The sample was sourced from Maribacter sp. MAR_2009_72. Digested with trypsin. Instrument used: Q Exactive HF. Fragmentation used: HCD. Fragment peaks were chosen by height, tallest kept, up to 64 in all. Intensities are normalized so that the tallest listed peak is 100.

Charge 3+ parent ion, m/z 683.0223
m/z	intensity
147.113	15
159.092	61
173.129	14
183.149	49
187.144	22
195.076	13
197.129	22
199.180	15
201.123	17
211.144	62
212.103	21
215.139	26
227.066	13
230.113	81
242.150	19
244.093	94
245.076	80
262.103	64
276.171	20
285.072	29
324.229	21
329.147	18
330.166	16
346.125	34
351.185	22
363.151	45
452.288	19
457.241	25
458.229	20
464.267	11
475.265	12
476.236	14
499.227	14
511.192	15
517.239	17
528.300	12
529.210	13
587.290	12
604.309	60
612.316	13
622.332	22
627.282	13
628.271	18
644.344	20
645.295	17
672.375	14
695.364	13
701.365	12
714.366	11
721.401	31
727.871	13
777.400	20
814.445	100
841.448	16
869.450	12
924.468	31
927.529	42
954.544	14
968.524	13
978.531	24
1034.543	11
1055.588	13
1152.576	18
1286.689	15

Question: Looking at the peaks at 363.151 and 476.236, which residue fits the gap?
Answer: Delta = 113.085; match: leucine or isoleucine (L/I) (residue mass 113.084).

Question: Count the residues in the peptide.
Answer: The peptide has 18 residues.

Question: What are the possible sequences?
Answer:
1) FKQAEPLIQSGSWVLTQD [99%]

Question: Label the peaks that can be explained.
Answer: y2 262.103, y3 363.151, y4 476.236, b2 276.171, b4 475.265, b5 604.309, b6 701.365, b6²⁺ 351.185, b7 814.445, b8 927.529, b8²⁺ 464.267, b9 1055.588, b9²⁺ 528.300, y2-H2O 244.093, y2-NH3 245.076, y3-NH3 346.125, y4-H2O 458.229, b13-H2O²⁺ 727.871, internal PL-CO 183.149, internal LT-CO 187.144, internal LT-H2O 197.129, internal PL 211.144, internal TQ-H2O 212.103, internal LT 215.139, internal TQ 230.113, internal IQ 242.150, internal PLI 324.229, internal QAE 329.147, internal PLIQ 452.288, internal KQAE 457.241, Imm-W 159.092

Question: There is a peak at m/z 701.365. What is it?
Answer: m/z 701.365 = b6; the first 6 residues (FKQAEP), charge 1+.